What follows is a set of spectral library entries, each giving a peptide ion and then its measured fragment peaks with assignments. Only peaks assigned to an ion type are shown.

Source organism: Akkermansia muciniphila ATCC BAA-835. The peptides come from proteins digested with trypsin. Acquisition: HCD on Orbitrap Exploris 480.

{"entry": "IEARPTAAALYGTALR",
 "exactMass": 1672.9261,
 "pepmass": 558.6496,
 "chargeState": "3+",
 "peak_list": {"102.055": [100, "immonium E"], "136.076": [612, "immonium Y"], "175.119": [245, "y1+"], "215.141": [69, "a2+"], "370.207": [75, "b7++"], "405.728": [190, "b8++"], "441.247": [158, "b9++"], "460.289": [138, "y4+"], "499.302": [70, "y5-H2O+"], "517.310": [999, "y5+"], "662.368": [79, "y6-H2O+"], "680.371": [997, "y6+"], "716.407": [172, "y14++"], "780.926": [202, "y15++"], "793.458": [203, "y7+"], "810.449": [320, "b8+"], "853.493": [204, "a9+"], "881.485": [868, "b9+"], "966.576": [171, "a10+"], "994.570": [368, "b10+"]}}
Probability correct: 0.99